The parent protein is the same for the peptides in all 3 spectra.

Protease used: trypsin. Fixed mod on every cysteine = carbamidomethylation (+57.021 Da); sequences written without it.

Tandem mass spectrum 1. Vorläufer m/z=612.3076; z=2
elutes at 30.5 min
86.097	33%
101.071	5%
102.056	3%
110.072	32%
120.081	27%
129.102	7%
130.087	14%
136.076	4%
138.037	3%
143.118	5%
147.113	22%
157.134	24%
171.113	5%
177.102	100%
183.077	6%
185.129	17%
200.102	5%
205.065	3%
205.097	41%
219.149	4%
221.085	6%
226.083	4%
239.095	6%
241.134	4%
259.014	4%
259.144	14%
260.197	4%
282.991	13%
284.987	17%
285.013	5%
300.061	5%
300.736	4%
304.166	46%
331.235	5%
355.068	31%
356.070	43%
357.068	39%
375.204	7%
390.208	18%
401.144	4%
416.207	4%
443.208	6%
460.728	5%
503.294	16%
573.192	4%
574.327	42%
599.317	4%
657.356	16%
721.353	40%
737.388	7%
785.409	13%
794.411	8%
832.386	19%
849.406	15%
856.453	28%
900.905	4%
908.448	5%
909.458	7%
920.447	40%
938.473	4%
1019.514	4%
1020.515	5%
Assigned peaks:
y1 +K 147.113
y2 +I 260.197
y3 +A 331.235
y6 +GGE 574.327
y7 +M(ox) 721.353
y8 +Q 849.406
y9 +A 920.447
y9++ 460.728
y10 +V 1019.514
b2 +GF 205.097
b3 +V 304.166
b4 +A 375.204
y1-H2O 129.102
y1-NH3 130.087
y7-CH4SO 657.356
y8-NH3 832.386
y8-H2O++ 416.207
y9-CH4SO 856.453
a2 177.102
int(VA-CO) 143.118
int(AI-CO) 157.134
int(VA) 171.113
int(AI) 185.129
int(AQ) 200.102
int(M(ox)G) 205.065
imm L/I 86.097
imm Q 101.071
imm E 102.056
imm F 120.081
y10 13C 1020.515
Peptide: GFVAQM(ox)GGEAIK
ID confidence: very strong
Competing matches: none

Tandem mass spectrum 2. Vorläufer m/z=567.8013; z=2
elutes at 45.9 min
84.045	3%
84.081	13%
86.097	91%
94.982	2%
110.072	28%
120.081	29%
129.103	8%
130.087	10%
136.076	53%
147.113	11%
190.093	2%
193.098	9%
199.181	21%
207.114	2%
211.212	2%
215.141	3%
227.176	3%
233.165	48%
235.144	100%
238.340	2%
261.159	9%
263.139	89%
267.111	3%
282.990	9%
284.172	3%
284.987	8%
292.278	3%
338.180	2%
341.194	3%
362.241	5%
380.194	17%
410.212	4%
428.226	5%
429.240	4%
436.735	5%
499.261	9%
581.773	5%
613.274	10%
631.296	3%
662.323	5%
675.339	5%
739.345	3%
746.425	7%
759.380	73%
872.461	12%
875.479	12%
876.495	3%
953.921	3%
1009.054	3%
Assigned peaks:
y1 +K 147.113
y2 +H 284.172
y3 +G 341.194
y4 +S 428.226
y5 +A 499.261
y6 +Y 662.323
y7 +P 759.380
y7++ 380.194
y8 +L 872.461
y8++ 436.735
b2 +VY 263.139
y1-H2O 129.103
y1-NH3 130.087
y4-H2O 410.212
a2 235.144
int(PYASGH) 613.274
imm K-NH3 84.081
imm L/I 86.097
imm H 110.072
imm Y 136.076
Peptide: VYLPYASGHK
ID confidence: very strong
Competing matches: none

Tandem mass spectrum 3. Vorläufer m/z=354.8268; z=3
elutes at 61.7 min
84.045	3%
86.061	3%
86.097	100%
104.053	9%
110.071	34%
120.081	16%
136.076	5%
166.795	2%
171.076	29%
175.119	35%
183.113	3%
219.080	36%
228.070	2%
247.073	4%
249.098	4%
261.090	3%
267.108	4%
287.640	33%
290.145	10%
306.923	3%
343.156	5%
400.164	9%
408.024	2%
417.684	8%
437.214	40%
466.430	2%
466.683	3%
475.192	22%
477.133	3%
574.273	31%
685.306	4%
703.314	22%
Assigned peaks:
y1 +R 175.119
y2 +D 290.145
y3 +F 437.214
y4 +H 574.273
y4++ 287.640
y5 +E 703.314
y6++ +M 417.684
y7++ +D 475.192
y5-H2O 685.306
y5-H2O++ 343.156
y7-NH3++ 466.683
int(DM-CO) 219.080
int(DM) 247.073
int(EH-H2O) 249.098
int(ME) 261.090
int(EH) 267.108
imm E-H2O 84.045
imm L/I 86.097
imm M 104.053
imm H 110.071
imm F 120.081
Peptide: LDMEHFDR
ID confidence: very strong
Competing matches: none

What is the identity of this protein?
Bifunctional DNA-directed RNA polymerase subunit beta-beta' (rpoBC, O25806, Helicobacter pylori).